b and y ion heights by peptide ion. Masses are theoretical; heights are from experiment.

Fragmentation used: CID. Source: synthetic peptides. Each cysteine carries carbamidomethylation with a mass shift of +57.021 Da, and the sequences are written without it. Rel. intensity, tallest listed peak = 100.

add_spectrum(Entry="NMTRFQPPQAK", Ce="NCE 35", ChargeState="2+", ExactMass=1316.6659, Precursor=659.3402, ms2=[(218.150, 4, "y2"), (246.091, 2, "b2"), (346.208, 2, "y3"), (389.687, 8, "b6++"), (408.224, 2, "y7++"), (438.213, 2, "b7++"), (443.261, 9, "y4"), (486.740, 5, "b8++"), (503.239, 7, "b4"), (536.799, 4, "y9++"), (540.314, 66, "y5"), (550.769, 10, "b9++"), (586.287, 7, "b10++"), (602.319, 19, "y10++"), (650.308, 37, "b5"), (668.373, 1, "y6"), (778.366, 100, "b6"), (815.441, 6, "y7"), (875.419, 8, "b7"), (971.542, 2, "y8"), (972.472, 2, "b8"), (1072.590, 4, "y9"), (1100.531, 14, "b9"), (1171.568, 17, "b10")])

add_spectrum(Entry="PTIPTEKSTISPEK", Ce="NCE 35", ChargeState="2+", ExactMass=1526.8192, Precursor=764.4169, ms2=[(312.192, 4, "b3"), (373.208, 14, "y3"), (460.240, 10, "y4"), (510.292, 1, "b5"), (560.298, 2, "y10++"), (573.324, 3, "y5"), (608.825, 45, "y11++"), (626.843, 1, "b12++"), (639.335, 4, "b6"), (665.367, 31, "y12++"), (674.372, 4, "y6"), (691.364, 4, "b13++"), (715.891, 4, "y13++"), (889.499, 11, "y8"), (955.509, 1, "b9"), (1018.542, 5, "y9"), (1068.594, 9, "b10"), (1119.589, 5, "y10"), (1155.626, 11, "b11"), (1216.642, 100, "y11"), (1329.726, 2, "y12"), (1381.721, 2, "b13")])

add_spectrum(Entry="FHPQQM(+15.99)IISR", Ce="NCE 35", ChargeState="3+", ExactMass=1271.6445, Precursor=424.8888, ms2=[(175.119, 3, "y1"), (188.121, 3, "y3++"), (244.663, 5, "y4++"), (255.627, 1, "b4++"), (262.151, 27, "y2"), (285.135, 29, "b2"), (318.181, 17, "y5++"), (319.656, 13, "b5++"), (375.235, 100, "y3"), (382.187, 10, "b3"), (393.174, 93, "b6++"), (449.716, 63, "b7++"), (488.319, 57, "y4"), (494.766, 60, "y8++"), (506.258, 13, "b8++"), (510.246, 12, "b4"), (549.774, 2, "b9++"), (563.295, 2, "y9++"), (635.354, 19, "y5"), (638.305, 14, "b5"), (785.340, 12, "b6"), (898.424, 3, "b7")])